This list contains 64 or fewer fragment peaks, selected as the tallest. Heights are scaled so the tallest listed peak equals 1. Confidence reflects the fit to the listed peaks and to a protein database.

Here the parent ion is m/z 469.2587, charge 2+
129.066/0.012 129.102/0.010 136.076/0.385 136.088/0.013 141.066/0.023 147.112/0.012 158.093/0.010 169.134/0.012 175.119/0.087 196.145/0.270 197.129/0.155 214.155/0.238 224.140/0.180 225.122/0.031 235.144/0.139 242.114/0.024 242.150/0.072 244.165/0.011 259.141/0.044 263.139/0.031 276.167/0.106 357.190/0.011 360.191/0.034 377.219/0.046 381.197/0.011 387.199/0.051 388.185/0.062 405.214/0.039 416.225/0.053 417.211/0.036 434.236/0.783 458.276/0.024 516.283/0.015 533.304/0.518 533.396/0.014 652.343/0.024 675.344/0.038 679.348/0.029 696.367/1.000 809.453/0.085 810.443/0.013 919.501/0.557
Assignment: QLYVGTTR, probability 0.99
Modifications: none | Molecular formula: C41H68N12O13 | Bonds covered: 6 of 7 | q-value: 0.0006
Matched peaks: Imm-Y at 136.076, y1-NH3+ at 158.093, y1+ at 175.119, a2+ at 214.155, b2-H2O+ at 224.140, b2-NH3+ at 225.122, int. YV-CO at 235.144, b2+ at 242.150, y2-NH3+ at 259.141, int. YV at 263.139, y2+ at 276.167, y3-NH3+ at 360.191, b3-H2O+ at 387.199, b3-NH3+ at 388.185, b3+ at 405.214, y4-H2O+ at 416.225, y4-NH3+ at 417.211, y4+ at 434.236, y5-NH3+ at 516.283, y5+ at 533.304, y6-NH3+ at 679.348, y6+ at 696.367, y7+ at 809.453

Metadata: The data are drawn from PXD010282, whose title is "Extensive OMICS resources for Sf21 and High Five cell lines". The study covers Spodoptera frugiperda and Trichoplusia ni. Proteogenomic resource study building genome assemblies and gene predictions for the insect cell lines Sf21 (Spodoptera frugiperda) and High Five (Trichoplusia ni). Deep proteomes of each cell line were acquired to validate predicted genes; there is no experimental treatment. Conditions of this sample: strain: High Five; material: cells; extract: tryptic peptides, high pH reversed-phase prefractionated; method: MaxQuant Andromeda peak list, HCD FTMS. Proteolytic enzyme: trypsin. Fragments with a clear isotope pattern were recalculated as singly charged ions.